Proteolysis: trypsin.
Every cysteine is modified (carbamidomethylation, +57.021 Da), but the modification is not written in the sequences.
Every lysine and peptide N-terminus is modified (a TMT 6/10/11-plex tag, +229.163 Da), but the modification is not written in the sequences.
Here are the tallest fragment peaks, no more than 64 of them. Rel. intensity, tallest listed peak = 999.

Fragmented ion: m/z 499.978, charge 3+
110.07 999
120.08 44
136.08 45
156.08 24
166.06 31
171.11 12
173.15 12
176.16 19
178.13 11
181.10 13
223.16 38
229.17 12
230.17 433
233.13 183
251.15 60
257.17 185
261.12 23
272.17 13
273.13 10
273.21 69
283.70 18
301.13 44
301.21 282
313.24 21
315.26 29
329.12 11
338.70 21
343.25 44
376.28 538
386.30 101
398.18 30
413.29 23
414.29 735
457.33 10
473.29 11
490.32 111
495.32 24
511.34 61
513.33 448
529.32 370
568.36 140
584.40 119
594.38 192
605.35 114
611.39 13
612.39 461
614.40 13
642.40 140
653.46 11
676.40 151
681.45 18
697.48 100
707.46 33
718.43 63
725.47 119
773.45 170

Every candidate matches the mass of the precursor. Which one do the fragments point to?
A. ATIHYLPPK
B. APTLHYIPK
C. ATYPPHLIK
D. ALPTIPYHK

D
Per candidate, the matched b and y ions number 2 for A, 3 for B, 2 for C and 11 for D.

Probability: 99%
Peak assignments:
110.07: H immonium
136.08: Y immonium
230.17: whole tag
233.13: int PY-CO
257.17: y2²⁺
261.12: int PY
273.13: int YH-CO
273.21: a1
301.13: int YH
301.21: b1
338.70: y3²⁺
376.28: y1
386.30: a2
398.18: int PYH
414.29: b2
495.32: y2-H2O
511.34: b3
513.33: y2
584.40: a4
594.38: b4-H2O
612.39: b4
676.40: y3
697.48: a5
707.46: b5-H2O
725.47: b5
773.45: y4